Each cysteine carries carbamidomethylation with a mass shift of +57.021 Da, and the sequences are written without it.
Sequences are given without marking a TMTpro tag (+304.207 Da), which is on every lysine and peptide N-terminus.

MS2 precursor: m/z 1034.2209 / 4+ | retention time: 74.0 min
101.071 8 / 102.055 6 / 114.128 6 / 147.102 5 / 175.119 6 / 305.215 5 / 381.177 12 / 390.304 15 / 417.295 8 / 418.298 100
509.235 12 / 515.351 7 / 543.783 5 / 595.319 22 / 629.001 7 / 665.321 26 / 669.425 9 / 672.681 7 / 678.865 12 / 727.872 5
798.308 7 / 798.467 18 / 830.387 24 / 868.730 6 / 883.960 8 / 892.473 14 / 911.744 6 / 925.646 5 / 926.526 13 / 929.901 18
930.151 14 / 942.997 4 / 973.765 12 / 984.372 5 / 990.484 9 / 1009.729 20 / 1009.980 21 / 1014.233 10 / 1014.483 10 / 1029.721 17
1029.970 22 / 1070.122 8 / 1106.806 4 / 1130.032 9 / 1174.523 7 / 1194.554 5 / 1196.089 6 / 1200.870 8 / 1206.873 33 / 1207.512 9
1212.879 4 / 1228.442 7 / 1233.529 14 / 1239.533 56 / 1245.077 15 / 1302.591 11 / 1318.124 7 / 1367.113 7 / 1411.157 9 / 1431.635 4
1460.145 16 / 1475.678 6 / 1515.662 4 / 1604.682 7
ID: LPPGEQCEGEEDTEY(+79.97)MTPSSRPLRPLDTSQSSR
Probability: 60%
Runners-up: LPPGEQCEGEEDTEYMT(+79.97)PSSRPLRPLDTSQSSR [35%]
Too few site-determining ions to place the modification firmly.
Source protein: E3 ubiquitin-protein ligase CBL (CBL, P22681)
Matched peaks, taking the likeliest candidate: Imm-Q 101.071; Imm-E 102.055; y1 175.119; tag ion 305.215; int. PPGE 381.177; a1 390.304; b1 418.298; int. PPGEQ 509.235; b2 515.351; y16 3+ 595.319; y17 3+ 629.001; y6 665.321; b4 669.425; y18 3+ 672.681; y12 2+ 678.865; b5 798.467; y21 3+ 830.387; y22 3+ 868.730; y16-NH3 2+ 883.960; y16 2+ 892.473; y23 3+ 911.744; b6 926.526; y32 4+ 929.901; y32 4+ M+1 930.151; y17 2+ 942.997; y25 3+ 973.765; y9 990.484; p-H3PO4 4+ 1009.729; p-H3PO4 4+ M+1 1009.980; p-H2O 4+ 1029.721; p-NH3 4+ 1029.970; y27 3+ 1070.122; y19 2+ 1130.032; y20 2+ 1194.554; y32 3+ 1239.533; y21 2+ 1245.077; y22 2+ 1302.591; y23 2+ 1367.113; y24 2+ 1431.635; y25 2+ 1460.145; y26-H2O 2+ 1515.662; y27 2+ 1604.682

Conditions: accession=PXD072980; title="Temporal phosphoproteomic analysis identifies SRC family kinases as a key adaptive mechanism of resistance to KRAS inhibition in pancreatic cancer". Taxon: Homo sapiens. Sample details: strain: Panc 04.03; material: pancreatic cancer cells. Protease: trypsin. How were the spectra acquired? On Orbitrap Exploris 480, using HCD.